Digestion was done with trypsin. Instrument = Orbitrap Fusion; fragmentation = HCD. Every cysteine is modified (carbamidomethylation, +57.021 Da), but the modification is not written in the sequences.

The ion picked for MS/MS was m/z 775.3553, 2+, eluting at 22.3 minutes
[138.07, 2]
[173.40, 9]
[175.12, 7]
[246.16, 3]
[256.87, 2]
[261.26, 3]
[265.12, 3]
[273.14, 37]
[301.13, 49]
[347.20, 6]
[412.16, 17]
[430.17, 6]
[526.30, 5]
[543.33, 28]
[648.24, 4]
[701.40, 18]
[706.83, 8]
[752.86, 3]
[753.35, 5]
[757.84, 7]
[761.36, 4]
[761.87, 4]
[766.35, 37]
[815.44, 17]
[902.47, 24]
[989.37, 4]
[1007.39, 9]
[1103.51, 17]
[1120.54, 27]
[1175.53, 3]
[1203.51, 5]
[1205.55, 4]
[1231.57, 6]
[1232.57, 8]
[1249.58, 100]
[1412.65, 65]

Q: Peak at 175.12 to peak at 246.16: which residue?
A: Here the gap is 71.04, a match for alanine (A) with its residue mass of 71.04.

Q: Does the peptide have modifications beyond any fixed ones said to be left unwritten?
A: Yes: dioxidation on W4.

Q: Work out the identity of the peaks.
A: 175.12 [y1] | 246.16 [y2] | 273.14 [a2] | 301.13 [b2] | 347.20 [y3] | 412.16 [b3-H2O] | 430.17 [b3] | 526.30 [y5-NH3] | 543.33 [y5] | 648.24 [b4] | 701.40 [y7] | 706.83 [y12^2+] | 766.35 [parent-H2O^2+] | 815.44 [y8] | 902.47 [y9] | 989.37 [b8-H2O] | 1007.39 [b8] | 1103.51 [y10-NH3] | 1120.54 [y10] | 1203.51 [b10] | 1231.57 [y11-H2O] | 1232.57 [y11-NH3] | 1249.58 [y11] | 1412.65 [y12]

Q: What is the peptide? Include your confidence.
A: HYEW(+31.99)SNGTPVTAR
ID confidence: very likely
Could also be: none close